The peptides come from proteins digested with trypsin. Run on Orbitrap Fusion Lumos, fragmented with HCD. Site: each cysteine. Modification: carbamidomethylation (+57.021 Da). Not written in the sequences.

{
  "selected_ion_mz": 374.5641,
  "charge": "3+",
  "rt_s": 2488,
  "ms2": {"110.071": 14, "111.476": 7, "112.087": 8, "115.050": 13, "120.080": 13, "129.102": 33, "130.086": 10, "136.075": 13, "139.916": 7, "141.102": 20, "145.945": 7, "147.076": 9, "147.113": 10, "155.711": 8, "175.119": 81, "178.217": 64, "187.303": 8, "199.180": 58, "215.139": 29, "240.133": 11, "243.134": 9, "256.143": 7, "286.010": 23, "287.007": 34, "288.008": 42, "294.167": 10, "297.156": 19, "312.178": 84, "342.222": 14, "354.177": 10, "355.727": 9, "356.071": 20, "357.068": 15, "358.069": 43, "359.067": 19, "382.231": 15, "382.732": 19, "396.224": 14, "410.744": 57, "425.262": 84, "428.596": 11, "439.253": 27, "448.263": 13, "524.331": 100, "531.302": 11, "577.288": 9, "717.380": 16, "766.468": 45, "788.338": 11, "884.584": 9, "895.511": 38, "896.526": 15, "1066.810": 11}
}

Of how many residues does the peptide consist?
A total of 8 residues.

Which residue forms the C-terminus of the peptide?
Arginine, i.e. R.

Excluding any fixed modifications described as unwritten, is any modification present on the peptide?
Yes, record a diglycine remnant of ubiquitin on K4.

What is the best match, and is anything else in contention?
IIEK[GG]VIHR
Assignment confidence: 99%

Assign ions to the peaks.
175.119 is y1, 312.178 is y2, 425.262 is y3, 524.331 is y4, 766.468 is y5, 895.511 is y6, 448.263 is y6^2, 294.167 is y2-H2O, 439.253 is y6-H2O^2, 199.180 is a2, 215.139 is int IE-CO, 243.134 is int IE, 110.071 is imm H, 112.087 is imm R-NH3

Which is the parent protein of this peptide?
DNA replication licensing factor MCM6 (MCM6, Q14566), residues 772 to 779.

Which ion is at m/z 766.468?
At m/z 766.468 the ion is y5, which denotes the last 5 residues (KVIHR), charge 1+.

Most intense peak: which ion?
The ion y4 accounts for m/z 524.331: the last 4 residues (VIHR), charge 1+.